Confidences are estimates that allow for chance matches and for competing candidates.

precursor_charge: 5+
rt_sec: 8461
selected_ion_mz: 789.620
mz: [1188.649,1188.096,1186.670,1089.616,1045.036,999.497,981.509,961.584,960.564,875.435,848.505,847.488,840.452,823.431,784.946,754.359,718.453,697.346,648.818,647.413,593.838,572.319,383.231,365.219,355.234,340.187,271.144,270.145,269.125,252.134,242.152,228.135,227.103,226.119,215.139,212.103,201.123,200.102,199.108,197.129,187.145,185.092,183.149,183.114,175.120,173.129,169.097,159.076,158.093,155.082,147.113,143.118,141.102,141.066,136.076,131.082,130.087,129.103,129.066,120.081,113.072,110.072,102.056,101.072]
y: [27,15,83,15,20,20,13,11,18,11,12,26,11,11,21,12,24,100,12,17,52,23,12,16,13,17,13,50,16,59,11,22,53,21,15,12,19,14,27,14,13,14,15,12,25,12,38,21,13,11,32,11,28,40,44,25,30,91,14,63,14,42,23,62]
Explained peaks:
  147.113 y1 +K
  647.413 y6
  718.453 y7 +A
  847.488 y8 +E
  960.564 y9 +L
  1089.616 y10 +E
  1186.670 y11 +P
  593.838 y11^2
  784.946 y15^2
  159.076 b2 +GT
  754.359 b14^2
  1188.096 b22^2
  129.103 y1-18
  130.087 y1-17
  201.123 y4-17^2
  141.066 b2-18
  269.125 b3-18
  131.082 a2
  252.134 int(PAT-18)
  270.145 int(PAT)
  340.187 int(LPE)
  383.231 int(PATL)
  101.072 imm(Q)
  102.056 imm(E)
  110.072 imm(H)
What it could be:
* GTQGAEEVLRAHEEQLKEAQAVPATLPELEATKASLK with an M+1 precursor [moderate, 75%]
* GTQGAEEVLRAHEEQ[+0.9840]LKEAQAVPATLPELEATKASLK [very low, 10%]
Source protein: Plectin (PLEC, Q15149) | Protein's organism: Homo sapiens

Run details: The sample comes from Homo sapiens. Sample details: material: peripheral blood mononuclear cells; treatment: inflammatory stimulation; extract: nuclear proteins; method: Q Exactive LC-MS/MS. The digestion used trypsin. Spectra were acquired by HCD fragmentation.